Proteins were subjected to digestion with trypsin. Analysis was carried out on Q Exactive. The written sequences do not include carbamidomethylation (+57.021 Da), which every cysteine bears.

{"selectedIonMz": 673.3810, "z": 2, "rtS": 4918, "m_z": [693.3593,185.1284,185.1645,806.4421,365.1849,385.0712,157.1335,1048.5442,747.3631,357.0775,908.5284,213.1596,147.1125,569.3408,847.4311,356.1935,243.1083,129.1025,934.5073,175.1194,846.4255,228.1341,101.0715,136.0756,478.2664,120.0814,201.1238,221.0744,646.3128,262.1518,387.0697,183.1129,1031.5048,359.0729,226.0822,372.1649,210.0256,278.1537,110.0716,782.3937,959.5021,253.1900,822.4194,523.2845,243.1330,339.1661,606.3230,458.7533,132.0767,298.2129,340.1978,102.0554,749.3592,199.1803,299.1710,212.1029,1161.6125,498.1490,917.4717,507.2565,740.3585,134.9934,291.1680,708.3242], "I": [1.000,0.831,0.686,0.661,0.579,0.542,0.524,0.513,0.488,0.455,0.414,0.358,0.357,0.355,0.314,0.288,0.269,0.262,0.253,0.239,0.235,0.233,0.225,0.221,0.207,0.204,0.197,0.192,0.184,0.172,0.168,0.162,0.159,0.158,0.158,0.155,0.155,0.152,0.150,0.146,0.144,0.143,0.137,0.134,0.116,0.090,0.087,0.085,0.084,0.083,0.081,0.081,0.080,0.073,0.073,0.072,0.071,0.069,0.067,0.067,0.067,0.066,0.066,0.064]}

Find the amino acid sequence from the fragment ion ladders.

From precursor m/z 673.3810 and charge 2+, the neutral mass comes to 1344.747 Da.

y ladder, read from the C-terminal end, beginning with water plus a proton (19.018):
y1 147.1125: +128.0947 = K
y2 278.1537: +131.0412 = M
y3 365.1849: +87.0312 = S
y4 478.2664: +113.0815 = L/I
y5 606.3230: +128.0566 = Q
y6 693.3593: +87.0363 = S
y7 806.4421: +113.0828 = L/I
y8 934.5073: +128.0652 = Q
y9 1048.5442: +114.0369 = N
MH+ - last y ion: 297.21 = residues left unassigned

b ladder as read from the N-terminus, with a proton (1.007) as the base:
b2 185.1284: +184.1211 = a gap that may be A + L/I (this step gives no order)
b3 298.2129: +113.0845 = L/I

Reading, N- to C-terminus: <184.1211>LNQLSQLSMK (unresolved stretches are given as masses). Mass does not tell L from I, so L stands for either.

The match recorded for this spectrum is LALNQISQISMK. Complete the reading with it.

184.1211: LA, 184.121 by calculation
The peptide's calculated mass is 1344.744 Da.

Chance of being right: 0.99
Assignments:
immonium Q 101.0715
y1-H2O 129.1025
y1 147.1125
a2 157.1335
b2 185.1284
y2 278.1537
b3 298.2129
internal ALN 299.1710
internal LNQ 356.1935
y3 365.1849
y8-H2O++ 458.7533
y4 478.2664
b5-NH3 523.2845
y5 606.3230
y6 693.3593
y7 806.4421
y8-NH3 917.4717
y8 934.5073
y9 1048.5442